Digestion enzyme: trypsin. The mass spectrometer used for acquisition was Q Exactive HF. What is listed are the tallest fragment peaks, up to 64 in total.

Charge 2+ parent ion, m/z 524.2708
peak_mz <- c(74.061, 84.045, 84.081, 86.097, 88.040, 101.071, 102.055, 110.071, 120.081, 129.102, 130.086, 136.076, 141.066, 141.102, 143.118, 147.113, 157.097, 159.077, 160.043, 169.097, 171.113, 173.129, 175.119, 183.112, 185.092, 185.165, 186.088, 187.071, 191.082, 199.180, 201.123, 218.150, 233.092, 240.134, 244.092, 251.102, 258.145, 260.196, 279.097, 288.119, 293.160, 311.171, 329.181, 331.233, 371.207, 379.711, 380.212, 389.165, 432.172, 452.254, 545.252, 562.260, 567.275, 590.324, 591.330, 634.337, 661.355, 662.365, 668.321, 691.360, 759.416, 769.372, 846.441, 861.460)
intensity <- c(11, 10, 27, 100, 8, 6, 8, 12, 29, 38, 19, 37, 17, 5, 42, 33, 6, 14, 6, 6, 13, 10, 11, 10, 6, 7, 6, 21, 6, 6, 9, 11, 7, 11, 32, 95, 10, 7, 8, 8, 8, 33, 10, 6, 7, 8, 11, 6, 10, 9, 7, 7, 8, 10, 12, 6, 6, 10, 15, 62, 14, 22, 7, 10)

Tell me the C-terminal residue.
That is lysine (K).

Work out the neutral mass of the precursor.
In daltons, 1046.527, from (m/z − 1.00728) × 2.

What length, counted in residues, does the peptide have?
11 residues long.

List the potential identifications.
ADGIGSTDAIK
Confidence: 0.99

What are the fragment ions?
147.113 = y1 +K, 260.196 = y2 +I, 331.233 = y3 +A, 634.337 = y6 +STD, 691.360 = y7 +G, 861.460 = y9 +GI, 187.071 = b2 +AD, 244.092 = b3 +G, 129.102 = y1-H2O, 130.086 = y1-NH3, 159.077 = a2, 240.134 = internal IGS-H2O, 258.145 = internal IGS, 288.119 = internal TDA, 74.061 = imm(T), 84.081 = imm(K-NH3), 86.097 = imm(L/I), 88.040 = imm(D)

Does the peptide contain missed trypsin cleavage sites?
None were missed.

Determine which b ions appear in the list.
b2 and b3.

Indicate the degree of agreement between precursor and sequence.
Against the calculated m/z of 524.2695, the error is +2.5 ppm.

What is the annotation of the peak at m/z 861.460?
The ion observed at m/z 861.460 is y9. It represents the last 9 residues (GIGSTDAIK), charge 1+.